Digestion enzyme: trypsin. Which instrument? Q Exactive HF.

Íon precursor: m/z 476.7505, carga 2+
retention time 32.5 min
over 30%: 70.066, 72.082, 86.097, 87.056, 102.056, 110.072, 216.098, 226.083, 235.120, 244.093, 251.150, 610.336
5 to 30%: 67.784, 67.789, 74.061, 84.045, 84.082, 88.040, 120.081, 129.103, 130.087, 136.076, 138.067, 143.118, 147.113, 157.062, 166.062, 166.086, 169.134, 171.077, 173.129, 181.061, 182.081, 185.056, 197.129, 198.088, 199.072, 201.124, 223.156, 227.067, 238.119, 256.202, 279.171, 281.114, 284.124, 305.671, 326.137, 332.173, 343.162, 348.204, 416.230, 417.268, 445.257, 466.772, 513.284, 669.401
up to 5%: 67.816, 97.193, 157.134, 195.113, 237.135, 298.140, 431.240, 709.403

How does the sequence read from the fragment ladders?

Taking the precursor at m/z 476.7505 with its charge of 2+, we get a neutral mass of 951.486 Da.

y series, C-terminal residue first, counted from water plus a proton (19.018):
y1 166.086: +147.068 = F
y2 279.171: +113.085 = L/I
y3 416.230: +137.059 = H
y4 513.284: +97.054 = P
y5 610.336: +97.052 = P
y6 709.403: +99.067 = V
From: last y ion; to: whole peptide (MH+); difference: 243.09 = possibly D + Q, or E + N, or G + W

b ladder, read from the N-terminal end, beginning with a proton (1.007):
b2 244.093: +243.086 = possibly D + Q, or E + N, or G + W
b3 343.162: +99.069 = V

The steps fix {243.086}VPPHLF, where a mass stands for residues that they leave open. Leu and Ile weigh the same, so both are written L.

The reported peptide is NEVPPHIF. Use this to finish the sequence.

Gap 243.086 -> NE (243.086)
Total: 951.481 Da calculated, 951.486 Da from the precursor.

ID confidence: 99%
Ion assignments:
  72.082 V immonium
  610.336 y5
  244.093 b2
  86.097 L/I immonium
  216.098 a2
  110.072 H immonium
  102.056 E immonium
  70.066 P immonium
  251.150 internal HI
  235.120 internal PH
  226.083 b2-H2O
  87.056 a1
  223.156 internal HI-CO
  416.230 y3
  513.284 y4
  343.162 b3
  305.671 y5^2
  445.257 internal PPHI
  332.173 internal PPH
  84.045 E-H2O immonium
  120.081 F immonium
  348.204 internal PHI
  169.134 internal VP-CO
  197.129 internal VP
  326.137 b3-NH3
  279.171 y2
  227.067 b2-NH3
  166.086 y1
  431.240 internal VPPH
  195.113 internal PP
  709.403 y6